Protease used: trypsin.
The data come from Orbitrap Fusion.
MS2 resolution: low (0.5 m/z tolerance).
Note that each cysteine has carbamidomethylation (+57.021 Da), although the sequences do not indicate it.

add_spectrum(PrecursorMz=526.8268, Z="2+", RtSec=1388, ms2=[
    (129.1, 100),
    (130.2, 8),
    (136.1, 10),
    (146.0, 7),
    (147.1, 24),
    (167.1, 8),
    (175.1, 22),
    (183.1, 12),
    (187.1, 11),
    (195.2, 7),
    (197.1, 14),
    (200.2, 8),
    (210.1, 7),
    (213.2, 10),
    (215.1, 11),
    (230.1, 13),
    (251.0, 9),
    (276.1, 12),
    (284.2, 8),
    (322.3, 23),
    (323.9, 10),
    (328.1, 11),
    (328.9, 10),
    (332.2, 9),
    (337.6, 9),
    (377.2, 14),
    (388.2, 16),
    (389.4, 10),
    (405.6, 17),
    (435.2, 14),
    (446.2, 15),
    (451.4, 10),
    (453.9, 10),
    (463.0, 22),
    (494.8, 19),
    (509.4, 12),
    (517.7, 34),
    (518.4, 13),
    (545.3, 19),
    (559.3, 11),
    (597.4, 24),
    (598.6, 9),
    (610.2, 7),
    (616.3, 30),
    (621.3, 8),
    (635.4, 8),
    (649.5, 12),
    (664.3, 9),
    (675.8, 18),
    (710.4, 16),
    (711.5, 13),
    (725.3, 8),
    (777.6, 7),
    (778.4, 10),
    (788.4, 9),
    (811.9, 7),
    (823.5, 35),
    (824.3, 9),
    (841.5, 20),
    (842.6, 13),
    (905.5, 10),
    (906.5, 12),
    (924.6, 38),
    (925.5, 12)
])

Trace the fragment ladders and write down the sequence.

Precursor at m/z 526.8268 and 2+, hence neutral mass 1051.639 Da.

From a start of water plus a proton (19.018), the y ions read from the C-terminal end:
y1 147.1: +128.1 = K/Q
y2 276.1: +129.0 = E
y? 597.4: +321.3 = an unread stretch
y? 710.4: +113.0 = L/I
y? 823.5: +113.1 = L/I
y? 924.6: +101.1 = T
Between the last y ion and the whole peptide (MH+): 128.0 = K/Q

Start at 1.007 (a proton) and follow the b series from the N-terminus:
b2 230.1: +229.1 = a gap (could be D + N, or K/Q + T, in either order)
b? 777.6: +547.5 = an unread stretch
Delta (MH+ - H2O - last b): 257.0 = a gap (could be A + W, or C(+57.02) + P, or E + K/Q, or R + T, in either order)

What the steps support is (K/Q)TLL[gap 321.3]E(K/Q); they leave the rest open. L is written for L/I.

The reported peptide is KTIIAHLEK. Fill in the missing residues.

321.3: AHL, 321.180 by calculation
The whole peptide comes to 1051.639 Da, against 1051.639 measured.

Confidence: almost certain, 99%
Marked peaks: 147.1 y1 | 276.1 y2 | 597.4 y5 | 710.4 y6 | 823.5 y7 | 924.6 y8 | 463.0 y8++ | 230.1 b2 | 777.6 b7 | 129.1 y1-H2O | 213.2 b2-NH3 | 509.4 b5-H2O | 453.9 b8++ or y8-H2O++ | 517.7 prec-H2O++ | 824.3 y7 isotope | 925.5 y8 isotope